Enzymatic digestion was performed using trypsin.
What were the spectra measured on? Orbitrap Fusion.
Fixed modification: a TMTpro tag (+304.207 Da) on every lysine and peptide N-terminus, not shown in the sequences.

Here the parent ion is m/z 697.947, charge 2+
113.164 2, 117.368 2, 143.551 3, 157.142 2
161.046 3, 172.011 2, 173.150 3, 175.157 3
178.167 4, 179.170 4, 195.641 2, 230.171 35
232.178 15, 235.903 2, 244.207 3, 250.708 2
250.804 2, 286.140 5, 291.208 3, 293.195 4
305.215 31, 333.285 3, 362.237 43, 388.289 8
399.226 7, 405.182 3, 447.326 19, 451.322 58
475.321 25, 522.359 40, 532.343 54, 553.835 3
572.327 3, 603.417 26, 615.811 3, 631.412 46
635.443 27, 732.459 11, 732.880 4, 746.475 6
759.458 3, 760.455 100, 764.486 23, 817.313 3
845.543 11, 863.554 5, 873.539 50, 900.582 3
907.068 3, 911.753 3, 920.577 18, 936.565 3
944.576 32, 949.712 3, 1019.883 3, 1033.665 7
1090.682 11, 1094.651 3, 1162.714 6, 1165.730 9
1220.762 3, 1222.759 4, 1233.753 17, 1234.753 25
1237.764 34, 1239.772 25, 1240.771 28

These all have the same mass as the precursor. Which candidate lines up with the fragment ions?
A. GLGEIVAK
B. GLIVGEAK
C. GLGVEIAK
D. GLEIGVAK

Best fit: C

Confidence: confident
Peak annotations: 286.140 = int. GVE | 305.215 = cleaved tag | 362.237 = b1 | 399.226 = int. LGVE | 447.326 = a2 | 451.322 = y1 | 475.321 = b2 | 522.359 = y2 | 532.343 = b3 | 603.417 = a4 | 631.412 = b4 | 635.443 = y3 | 732.459 = a5 | 746.475 = y4-H2O | 760.455 = b5 | 764.486 = y4 | 845.543 = y5-H2O | 863.554 = y5 | 873.539 = b6 | 920.577 = y6 | 944.576 = b7 | 1033.665 = y7